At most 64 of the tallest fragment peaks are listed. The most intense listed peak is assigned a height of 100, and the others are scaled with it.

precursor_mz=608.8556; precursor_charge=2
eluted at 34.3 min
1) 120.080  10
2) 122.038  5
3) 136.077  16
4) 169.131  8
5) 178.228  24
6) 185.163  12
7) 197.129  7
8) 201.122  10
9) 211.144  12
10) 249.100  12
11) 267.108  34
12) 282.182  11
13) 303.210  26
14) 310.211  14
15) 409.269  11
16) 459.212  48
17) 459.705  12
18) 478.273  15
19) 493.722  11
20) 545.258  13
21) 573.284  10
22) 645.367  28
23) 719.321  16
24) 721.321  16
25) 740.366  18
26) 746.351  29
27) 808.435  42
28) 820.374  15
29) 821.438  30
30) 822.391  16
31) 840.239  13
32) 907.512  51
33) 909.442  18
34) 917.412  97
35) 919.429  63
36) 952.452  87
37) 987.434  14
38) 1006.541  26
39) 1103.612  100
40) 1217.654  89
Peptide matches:
  LPVVYGIGDKR: high, 99%
Elemental formula: C56H93N15O15; Error: -0.7 ppm; Intensity explained: 27%; Bond coverage: 6 of 10; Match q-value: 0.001; Measured neutral mass: 1215.697 Da; Order not fixed by the main ion series: G6-D9, K10-R11
Labelled peaks:
Y immonium: 136.08
b2: 211.14
y2: 303.21
b3: 310.21
y6: 645.37
y7: 808.44
y8: 907.51
y10: 1103.61

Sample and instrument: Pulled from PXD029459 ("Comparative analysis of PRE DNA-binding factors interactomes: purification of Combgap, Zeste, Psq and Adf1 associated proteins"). Derived from Drosophila melanogaster. Sample details: strain: S2 cells; material: nuclear extract; extract: immunoprecipitation eluate. Proteins were digested with trypsin. What were the spectra measured on? Orbitrap Fusion Lumos.